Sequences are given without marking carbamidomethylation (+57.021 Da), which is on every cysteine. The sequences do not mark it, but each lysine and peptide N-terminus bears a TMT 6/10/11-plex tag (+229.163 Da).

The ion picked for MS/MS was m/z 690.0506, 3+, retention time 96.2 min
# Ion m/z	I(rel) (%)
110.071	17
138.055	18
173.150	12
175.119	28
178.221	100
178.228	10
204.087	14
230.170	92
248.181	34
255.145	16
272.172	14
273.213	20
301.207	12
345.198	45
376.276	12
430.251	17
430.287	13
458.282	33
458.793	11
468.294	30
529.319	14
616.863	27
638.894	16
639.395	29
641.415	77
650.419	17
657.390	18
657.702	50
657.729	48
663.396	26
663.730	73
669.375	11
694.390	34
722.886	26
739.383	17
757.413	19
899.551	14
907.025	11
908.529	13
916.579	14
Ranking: {"AEVLGHKT(+79.97)PEPVPR": "high, 99%"}
Mods: phosphorylation on T8
Elemental formula: C84[13C]8H153N22[15N]2O27P
Monoisotopic mass: 2067.1284 Da
Precursor error: +0.8 ppm
Explained intensity: 30%
Bonds covered: 7 of 13
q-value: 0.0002
Protein: Septin-9 (Septin9, Q80UG5)
Location: 136-149
Assigned peaks: {"Imm-H": 110.071, "y1": 175.119, "tag ion": 230.170, "y2-NH3": 255.145, "y2": 272.172, "a1": 273.213, "b1": 301.207, "b2": 430.251, "y4": 468.294, "b3": 529.319, "b8-H3PO4^2": 638.894, "precursor-H3PO4^3": 657.390, "y6": 694.390}

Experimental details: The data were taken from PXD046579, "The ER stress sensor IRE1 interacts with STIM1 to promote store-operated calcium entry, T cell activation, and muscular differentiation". organism=Mus musculus. Conditions of this sample: strain: mouse embryonic fibroblasts; material: cells; medium: 25 mM glucose medium; extract: Fe-NTA phosphopeptide enrichment; mixed genotypes: IRE1 knockout and IRE1 knockout with IRE1-HA re-expression. Protease used: trypsin. Instrument used: Orbitrap Fusion Lumos. Fragmentation used: HCD.